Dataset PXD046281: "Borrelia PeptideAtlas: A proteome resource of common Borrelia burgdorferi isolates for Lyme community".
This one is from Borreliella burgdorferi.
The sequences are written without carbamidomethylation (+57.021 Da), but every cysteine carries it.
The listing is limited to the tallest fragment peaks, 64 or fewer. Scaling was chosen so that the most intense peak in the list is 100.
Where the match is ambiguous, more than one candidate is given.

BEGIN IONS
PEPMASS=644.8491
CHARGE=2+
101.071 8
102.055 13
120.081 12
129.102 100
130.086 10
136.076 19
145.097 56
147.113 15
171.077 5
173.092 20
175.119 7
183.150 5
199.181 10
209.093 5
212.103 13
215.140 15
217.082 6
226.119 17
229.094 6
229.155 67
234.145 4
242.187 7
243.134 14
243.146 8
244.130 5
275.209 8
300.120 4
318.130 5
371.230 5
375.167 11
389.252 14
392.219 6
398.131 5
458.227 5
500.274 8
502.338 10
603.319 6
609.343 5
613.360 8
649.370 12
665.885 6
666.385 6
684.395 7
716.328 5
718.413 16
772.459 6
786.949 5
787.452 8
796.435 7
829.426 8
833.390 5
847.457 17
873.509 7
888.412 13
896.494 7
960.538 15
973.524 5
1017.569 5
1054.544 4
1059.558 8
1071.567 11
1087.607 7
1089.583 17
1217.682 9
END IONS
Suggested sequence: KDMSTLIRN(deam)LP
Confidence in the match: 99%
PTMs: deamidation on N9
Calculated monoisotopic mass: 1287.6857 Da
Cleavages seen: 5 of 10
Precursor neutral mass: 1287.684 Da
Peak identities:
226.119: b2-H2O
229.155: y2
244.130: b2
375.167: b3
500.274: y4
613.360: y5
896.494: y8-H2O